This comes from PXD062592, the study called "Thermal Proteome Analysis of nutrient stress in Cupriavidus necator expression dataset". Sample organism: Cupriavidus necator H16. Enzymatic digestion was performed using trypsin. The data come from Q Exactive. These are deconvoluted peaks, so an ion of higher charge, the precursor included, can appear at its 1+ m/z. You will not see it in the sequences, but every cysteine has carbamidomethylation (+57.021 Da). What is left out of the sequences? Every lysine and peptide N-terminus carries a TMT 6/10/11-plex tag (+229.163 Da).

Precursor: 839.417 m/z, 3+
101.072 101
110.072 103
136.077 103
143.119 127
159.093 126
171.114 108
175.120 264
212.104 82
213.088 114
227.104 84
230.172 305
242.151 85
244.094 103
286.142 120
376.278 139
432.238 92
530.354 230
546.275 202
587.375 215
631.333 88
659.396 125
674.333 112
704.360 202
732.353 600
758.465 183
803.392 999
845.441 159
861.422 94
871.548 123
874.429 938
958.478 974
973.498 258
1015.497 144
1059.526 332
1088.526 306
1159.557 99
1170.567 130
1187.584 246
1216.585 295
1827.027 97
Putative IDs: {"DGSGWAAVDAGLQTPETAQAWR": 0.99}
Modifications: only the fixed ones; Elemental formula: C107[13C]4H167N30[15N]O36; Calculated mass: 2515.2295 Da; Intensity explained: 79%; Cleavages seen: 15 of 21; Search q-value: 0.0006; Organism: Cupriavidus necator; Neutral mass: 2515.229 Da
Peak labels: 101.072: Imm-Q, 143.119: int. AV-CO, 159.093: Imm-W, 171.114: int. AV, 175.120: y1, 227.104: int. PE, 230.172: whole tag, 242.151: int. LQ, 244.094: int. DAG, 286.142: int. AVD, 432.238: y3, 546.275: b4, 631.333: y5, 704.360: a5, 732.353: b5, 803.392: b6, 861.422: y7, 874.429: b7, 958.478: y8, 973.498: b8, 1059.526: y9, 1088.526: b9, 1159.557: b10, 1170.567: y10-NH3, 1187.584: y10, 1216.585: b11